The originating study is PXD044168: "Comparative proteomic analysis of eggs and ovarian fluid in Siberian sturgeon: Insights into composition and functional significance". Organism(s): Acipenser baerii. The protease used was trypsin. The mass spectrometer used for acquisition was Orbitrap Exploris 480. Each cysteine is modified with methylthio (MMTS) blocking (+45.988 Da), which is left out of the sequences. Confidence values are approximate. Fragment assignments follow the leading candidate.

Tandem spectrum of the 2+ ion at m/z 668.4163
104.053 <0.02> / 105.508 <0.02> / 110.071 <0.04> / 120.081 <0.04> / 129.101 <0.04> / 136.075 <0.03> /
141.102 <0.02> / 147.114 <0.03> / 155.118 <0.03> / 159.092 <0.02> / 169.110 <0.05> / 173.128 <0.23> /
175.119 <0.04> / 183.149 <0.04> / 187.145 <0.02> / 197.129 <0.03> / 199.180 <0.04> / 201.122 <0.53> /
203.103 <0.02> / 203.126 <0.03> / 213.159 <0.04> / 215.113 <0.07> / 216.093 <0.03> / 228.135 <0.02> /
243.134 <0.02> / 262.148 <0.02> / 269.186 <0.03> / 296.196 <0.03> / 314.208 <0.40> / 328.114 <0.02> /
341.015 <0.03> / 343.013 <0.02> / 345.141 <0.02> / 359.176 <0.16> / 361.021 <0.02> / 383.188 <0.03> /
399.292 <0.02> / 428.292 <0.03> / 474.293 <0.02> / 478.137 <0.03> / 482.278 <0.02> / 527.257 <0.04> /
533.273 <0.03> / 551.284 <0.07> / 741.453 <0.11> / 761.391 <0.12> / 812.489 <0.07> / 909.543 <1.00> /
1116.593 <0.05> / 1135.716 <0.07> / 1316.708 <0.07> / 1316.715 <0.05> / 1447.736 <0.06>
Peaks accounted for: 147.11 (y1); 474.29 (y4); 741.45 (y7); 812.49 (y8); 909.54 (y9); 1135.72 (y11); 201.12 (b2); 314.21 (b3); 129.10 (y1-18); 296.20 (b3-18); 173.13 (a2); 213.16 (internal-VL); 551.28 (internal-PAGPLD)
Putative peptide: TVLLPAGPLDLVK
Posterior probability: 0.99
Modifications: none | Elemental formula: C63H110N14O17 | Precursor error: +0.5 ppm | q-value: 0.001 | Measured neutral mass: 1334.818 Da | Termini: one end was not made by the enzyme